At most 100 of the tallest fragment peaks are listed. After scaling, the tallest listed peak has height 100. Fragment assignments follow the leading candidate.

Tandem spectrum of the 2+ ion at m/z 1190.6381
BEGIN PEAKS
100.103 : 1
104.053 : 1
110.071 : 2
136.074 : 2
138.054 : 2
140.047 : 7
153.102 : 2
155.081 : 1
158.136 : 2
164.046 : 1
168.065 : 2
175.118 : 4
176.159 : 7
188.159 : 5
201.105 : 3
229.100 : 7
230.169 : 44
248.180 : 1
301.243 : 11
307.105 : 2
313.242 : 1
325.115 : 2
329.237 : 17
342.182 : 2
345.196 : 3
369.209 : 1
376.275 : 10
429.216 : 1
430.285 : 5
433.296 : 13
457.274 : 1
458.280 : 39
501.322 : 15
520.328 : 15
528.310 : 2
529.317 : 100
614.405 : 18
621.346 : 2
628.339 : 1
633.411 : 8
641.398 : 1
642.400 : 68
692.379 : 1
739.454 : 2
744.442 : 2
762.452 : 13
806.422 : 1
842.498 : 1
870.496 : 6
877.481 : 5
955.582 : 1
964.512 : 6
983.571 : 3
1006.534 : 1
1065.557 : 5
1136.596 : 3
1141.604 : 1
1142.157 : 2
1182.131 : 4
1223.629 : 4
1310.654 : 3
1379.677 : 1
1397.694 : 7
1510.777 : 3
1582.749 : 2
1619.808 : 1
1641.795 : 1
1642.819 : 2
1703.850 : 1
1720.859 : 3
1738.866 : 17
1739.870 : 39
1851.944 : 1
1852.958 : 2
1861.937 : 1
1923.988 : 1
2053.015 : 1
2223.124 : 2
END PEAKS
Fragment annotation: y1 376.275, y2 433.296, y3 520.328, y4 633.411, y5 762.452, y6 877.481, y7 964.512, y8 1065.557, y9 1136.596, y10 1223.629, y11 1310.654, y12 1397.694, y13 1510.777, y15 1738.866, y16 1851.944, b1 329.237, b2 458.280, b3 529.317, b4 642.400, b5 739.454, b6 870.496, b7 983.571, y5-H2O 744.442, y12-H2O 1379.677, y15-H2O 1720.859, a1 301.243, a2 430.285, a3 501.322, a4 614.405, a6 842.498, a7 955.582, prec-NH3++ 1182.131, internal PM-CO 201.105, internal PM 229.100, internal IPM 342.182, internal PMIS 429.216, imm. M 104.053, whole tag 230.169
Peptide matches:
1. (tmt)-VEAIPMISSSATSDELSGK(tmt) [firm, 99%]
Elemental formula: C96[13C]8H176N22[15N]2O36S
Monoisotopic mass: 2379.2609 Da
Bonds covered: 18 of 18
Protein match: G-protein coupled receptors family 3 profile domain-containing protein (NEMVEDRAFT_v1g200922, A7RR90)
Protein positions: 154-172
Protein's organism: Nematostella vectensis

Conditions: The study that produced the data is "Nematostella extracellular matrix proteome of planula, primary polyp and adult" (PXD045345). This sample is of Nematostella vectensis origin. Conditions of this sample: material: decellularized mesoglea (extracellular matrix). Digestion: trypsin. What were the spectra measured on? Q Exactive.